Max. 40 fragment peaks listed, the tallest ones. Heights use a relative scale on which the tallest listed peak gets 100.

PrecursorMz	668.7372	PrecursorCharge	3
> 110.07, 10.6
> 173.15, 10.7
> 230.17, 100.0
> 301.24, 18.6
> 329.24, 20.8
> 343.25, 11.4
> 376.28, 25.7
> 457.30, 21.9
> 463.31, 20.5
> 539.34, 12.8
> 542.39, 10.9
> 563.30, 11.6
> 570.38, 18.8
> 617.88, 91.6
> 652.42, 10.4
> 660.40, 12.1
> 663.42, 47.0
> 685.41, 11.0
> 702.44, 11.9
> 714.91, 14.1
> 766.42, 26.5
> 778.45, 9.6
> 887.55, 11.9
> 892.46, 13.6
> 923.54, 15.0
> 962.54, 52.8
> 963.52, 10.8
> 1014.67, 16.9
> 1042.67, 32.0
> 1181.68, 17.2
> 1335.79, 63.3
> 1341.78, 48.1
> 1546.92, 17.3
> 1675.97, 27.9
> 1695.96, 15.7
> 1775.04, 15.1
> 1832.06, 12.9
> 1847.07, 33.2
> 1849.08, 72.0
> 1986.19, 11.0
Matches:
#1 [TMT6plex]-VELNK[TMT6plex]PSDSISK[TMT6plex] (near certain)
Modifications: a TMT 6/10/11-plex tag on the N-terminus, a TMT 6/10/11-plex tag on K5 and a TMT 6/10/11-plex tag on K12
Chemical formula: C80[13C]12H157N18[15N]3O27
Monoisotopic mass: 2003.1871 Da
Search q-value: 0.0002
Residues whose order the peaks leave open: L3-N4, P6-S7
Fragment assignments: 230.17 = intact tag; 301.24 = a1; 329.24 = b1; 376.28 = y1; 463.31 = y2; 660.40 = y8^2; 663.42 = y4; 685.41 = b4; 714.91 = b9^2; 778.45 = y5; 962.54 = y7; 1014.67 = a5; 1042.67 = b5; 1341.78 = b8; 1546.92 = y10; 1675.97 = y11

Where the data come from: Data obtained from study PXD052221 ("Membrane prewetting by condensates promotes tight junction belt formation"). The sample was taken from Canis lupus familiaris. Conditions of this sample: strain: MDCK-II. The proteins underwent trypsin digestion. Instrument for these spectra: Orbitrap Fusion Lumos.